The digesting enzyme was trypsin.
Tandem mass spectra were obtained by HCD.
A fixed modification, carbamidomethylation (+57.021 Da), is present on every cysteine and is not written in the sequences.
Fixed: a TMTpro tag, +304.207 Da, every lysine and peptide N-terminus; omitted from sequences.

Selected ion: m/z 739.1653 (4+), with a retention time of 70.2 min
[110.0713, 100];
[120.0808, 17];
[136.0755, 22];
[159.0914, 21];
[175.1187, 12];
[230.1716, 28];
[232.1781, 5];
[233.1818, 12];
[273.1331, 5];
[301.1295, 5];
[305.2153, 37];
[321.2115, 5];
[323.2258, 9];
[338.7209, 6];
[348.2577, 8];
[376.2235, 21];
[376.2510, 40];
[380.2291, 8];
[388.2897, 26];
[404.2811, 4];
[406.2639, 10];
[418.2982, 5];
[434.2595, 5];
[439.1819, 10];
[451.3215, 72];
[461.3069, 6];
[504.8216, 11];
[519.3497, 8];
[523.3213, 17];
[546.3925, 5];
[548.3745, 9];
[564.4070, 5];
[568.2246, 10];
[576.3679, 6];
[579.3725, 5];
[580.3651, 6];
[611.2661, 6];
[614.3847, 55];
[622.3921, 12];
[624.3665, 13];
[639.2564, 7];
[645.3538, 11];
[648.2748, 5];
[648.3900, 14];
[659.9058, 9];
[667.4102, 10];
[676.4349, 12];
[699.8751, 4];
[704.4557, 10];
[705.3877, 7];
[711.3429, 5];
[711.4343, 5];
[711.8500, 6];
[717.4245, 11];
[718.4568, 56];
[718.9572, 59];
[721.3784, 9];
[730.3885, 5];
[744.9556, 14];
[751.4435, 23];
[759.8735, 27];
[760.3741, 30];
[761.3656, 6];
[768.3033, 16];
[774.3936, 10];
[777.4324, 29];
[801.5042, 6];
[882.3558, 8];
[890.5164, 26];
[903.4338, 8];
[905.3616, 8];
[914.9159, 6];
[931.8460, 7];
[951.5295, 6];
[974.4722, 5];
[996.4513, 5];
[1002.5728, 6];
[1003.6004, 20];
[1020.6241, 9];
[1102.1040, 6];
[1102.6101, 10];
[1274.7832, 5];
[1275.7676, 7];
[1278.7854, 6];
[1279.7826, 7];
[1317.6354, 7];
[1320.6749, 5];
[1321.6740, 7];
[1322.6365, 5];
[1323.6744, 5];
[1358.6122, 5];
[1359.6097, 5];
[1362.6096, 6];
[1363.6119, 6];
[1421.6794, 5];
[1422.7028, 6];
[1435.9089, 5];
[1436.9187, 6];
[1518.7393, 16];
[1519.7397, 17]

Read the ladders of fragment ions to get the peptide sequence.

The uncharged mass of the precursor at m/z 739.1653 (4+) is 2952.632 Da.

y-ion ladder, read starting at the C-terminus, from H2O plus a proton (19.018):
y1 451.3215: +432.3037 = K(+304.21)
y2 614.3847: +163.0632 = Y
y3 751.4435: +137.0588 = H
y5 951.5295: +200.0860 = a mass that would fit A + E
y? 1421.6794: +470.1499 = a gap (residues unknown)
y? 1518.7393: +97.0599 = P
Spacing between the final y ion and MH+: 1434.90 = a gap (residues unknown)

b series, N-terminal residue first, counted from a proton (1.007):
b1 406.2639: +405.2566 = T with the terminal +304.21
b2 519.3497: +113.0858 = L/I
b3 648.3900: +129.0403 = E
b4 777.4324: +129.0424 = E
b5 890.5164: +113.0840 = L/I
b6 1003.6004: +113.0840 = L/I
b7 1435.9089: +432.3085 = K(+304.21)

Sequence with mass gaps: TLEELLKP(470.1499 Da)(200.0860 Da)HYK. Each L may be isoleucine.

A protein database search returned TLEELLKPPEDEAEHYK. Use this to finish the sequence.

470.1499 = PEDE (calculated 470.165)
200.0860 = AE (calculated 200.080)
Its calculated mass is 2952.627 Da, and the precursor gives 2952.632.

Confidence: high, 99%
Marked peaks: 110.0713 = imm(H) | 451.3215 = y_1 | 718.9572 = b_7^2+i | 718.4568 = b_7^2 | 614.3847 = y_2 | 305.2153 = intact tag | 760.3741 = y_10^2+i | 777.4324 = b_4 | 759.8735 = y_10^2 | 890.5164 = b_5 | 751.4435 = y_3 | 136.0755 = imm(Y) | 376.2235 = y_3^2 | 1003.6004 = b_6 | 1519.7397 = y_10+i | 1518.7393 = y_10 | 648.3900 = b_3 | 1102.6101 = b_14^2+i | 439.1819 = internal-PPED | 568.2246 = internal-PPEDE | 406.2639 = b_1 | 519.3497 = b_2 | 1102.1040 = b_14^2 | 1436.9187 = b_7+i | 711.8500 = y_9^2+i | 951.5295 = y_5 | 1435.9089 = b_7 | 1421.6794 = y_9 | 711.3429 = y_9^2